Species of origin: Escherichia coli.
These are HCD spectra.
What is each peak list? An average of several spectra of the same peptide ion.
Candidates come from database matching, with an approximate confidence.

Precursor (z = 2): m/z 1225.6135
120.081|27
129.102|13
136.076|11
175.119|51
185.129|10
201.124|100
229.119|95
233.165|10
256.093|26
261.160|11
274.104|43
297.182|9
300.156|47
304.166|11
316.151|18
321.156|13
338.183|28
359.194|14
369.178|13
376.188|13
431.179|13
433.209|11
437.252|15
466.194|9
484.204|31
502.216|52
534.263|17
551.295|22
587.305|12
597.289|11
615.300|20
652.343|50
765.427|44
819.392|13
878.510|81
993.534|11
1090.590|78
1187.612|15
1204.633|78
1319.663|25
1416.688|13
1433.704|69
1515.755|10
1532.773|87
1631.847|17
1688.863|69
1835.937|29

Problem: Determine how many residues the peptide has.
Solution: 22 residues long.

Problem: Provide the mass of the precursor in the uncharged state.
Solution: M = (m/z − 1.00728) × 2 = 2449.212 Da.

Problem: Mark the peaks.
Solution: 175.119: y1; 338.183: y2; 437.252: y3; 551.295: y4; 652.343: y5; 765.427: y6; 878.510: y7; 993.534: y8; 1090.590: y9; 1204.633: y10; 1319.663: y11; 1433.704: y12; 1532.773: y13; 1631.847: y14; 1688.863: y15; 1835.937: y16; 229.119: b2; 300.156: b3; 502.216: b5; 615.300: b6; 819.392: b8; 321.156: y2-NH3; 534.263: y4-NH3; 1187.612: y10-NH3; 1416.688: y12-NH3; 1515.755: y13-NH3; 369.178: b4-H2O; 484.204: b5-H2O; 597.289: b6-H2O; 201.124: a2; 587.305: a6; 185.129: IA internal; 233.165: LF-CO internal; 256.093: ASD-H2O internal; 261.160: LF internal; 274.104: ASD internal; 304.166: FGV internal; 316.151: SDL internal; 376.188: DLF internal; 433.209: DLFG internal; 120.081: F immonium; 136.076: Y immonium

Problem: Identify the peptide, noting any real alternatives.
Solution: DIASDLFGVVNDNPDIITNVYR (almost certain, 99%)

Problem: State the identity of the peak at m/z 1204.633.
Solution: That peak, m/z 1204.633, is y10: the last 10 residues (NPDIITNVYR), charge 1+.

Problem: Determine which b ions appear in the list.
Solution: b2, b3, b5, b6 and b8.

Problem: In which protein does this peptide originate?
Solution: Pyridoxal phosphate phosphatase YigL (yigL, P27848), residues 86 to 107.